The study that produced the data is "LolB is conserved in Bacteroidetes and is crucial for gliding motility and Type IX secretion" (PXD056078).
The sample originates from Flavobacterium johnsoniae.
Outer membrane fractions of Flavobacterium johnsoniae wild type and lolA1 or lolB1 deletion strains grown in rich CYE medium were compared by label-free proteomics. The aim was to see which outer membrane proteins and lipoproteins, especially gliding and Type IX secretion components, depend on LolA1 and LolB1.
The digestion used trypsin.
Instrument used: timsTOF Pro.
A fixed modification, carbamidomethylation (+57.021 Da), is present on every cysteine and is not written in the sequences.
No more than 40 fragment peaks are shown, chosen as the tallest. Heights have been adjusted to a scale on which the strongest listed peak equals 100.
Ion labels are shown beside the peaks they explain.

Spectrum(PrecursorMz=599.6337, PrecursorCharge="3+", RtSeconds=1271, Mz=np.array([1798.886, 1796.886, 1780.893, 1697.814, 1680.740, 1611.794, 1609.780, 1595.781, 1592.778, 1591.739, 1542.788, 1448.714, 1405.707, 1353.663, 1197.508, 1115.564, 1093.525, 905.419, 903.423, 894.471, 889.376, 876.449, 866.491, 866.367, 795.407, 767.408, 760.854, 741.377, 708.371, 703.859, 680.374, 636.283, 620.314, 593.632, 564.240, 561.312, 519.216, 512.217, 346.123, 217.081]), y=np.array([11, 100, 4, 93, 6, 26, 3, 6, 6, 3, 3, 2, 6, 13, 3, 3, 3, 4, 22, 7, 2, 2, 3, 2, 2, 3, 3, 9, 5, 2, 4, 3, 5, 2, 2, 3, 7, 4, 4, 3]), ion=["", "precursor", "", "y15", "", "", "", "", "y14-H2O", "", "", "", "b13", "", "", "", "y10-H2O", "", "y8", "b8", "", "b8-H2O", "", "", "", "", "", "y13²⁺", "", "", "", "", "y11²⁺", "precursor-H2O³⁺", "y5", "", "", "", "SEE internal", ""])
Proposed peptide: VSEELKAHPELGDNMK - probable, 90%
Elemental formula: C76H125N21O27S
Calculated mass: 1795.8774 Da
Bonds covered: 6 of 15
From protein: Amidophosphoribosyltransferase (SAMN05444388_101811, A0A1M6Q1S5)
Species: Flavobacterium johnsoniae
Precursor neutral mass: 1795.879 Da
Order not fixed by the main ion series: S2-E3, E4-L5, K6-H8, P9-L11, G12-D13, N14-K16